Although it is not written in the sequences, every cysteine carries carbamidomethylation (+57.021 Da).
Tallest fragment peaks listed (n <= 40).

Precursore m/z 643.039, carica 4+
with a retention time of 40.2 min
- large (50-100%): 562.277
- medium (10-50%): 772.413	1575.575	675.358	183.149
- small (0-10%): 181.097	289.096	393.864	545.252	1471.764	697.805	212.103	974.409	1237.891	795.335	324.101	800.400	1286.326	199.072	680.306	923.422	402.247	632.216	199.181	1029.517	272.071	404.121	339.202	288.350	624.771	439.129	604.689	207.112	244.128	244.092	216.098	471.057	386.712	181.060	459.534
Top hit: YCDKLDKPNMECENPICQVR (confidence 0.99)
Modifications: only the fixed ones | Share of listed intensity explained: 68% | Bonds covered: 10 of 19 | Protein's organism: Schistosoma mansoni | Order not fixed by the main ion series: Y1-C2, K4-L5, P8-E11, C12-N14, Q18-R20
Explained peaks: 562.28 = y4; 772.41 = y6; 675.36 = y5; 289.10 = int(CQ); 545.25 = y4-NH3; 697.81 = b11^2; 212.10 = int(PN); 795.34 = b6; 324.10 = b2; 680.31 = b5; 923.42 = b7; 402.25 = y3; 632.22 = int(PNMEC); 404.12 = int(CEN); 624.77 = b10-NH3^2; 439.13 = b3; 244.13 = int(DK); 244.09 = int(EN); 216.10 = int(EN-CO); 386.71 = y6^2

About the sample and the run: Species: Schistosoma mansoni. Conditions of this sample: material: esophageal fragment; time: adult, 45 days after mouse infection. Digestion was done with trypsin.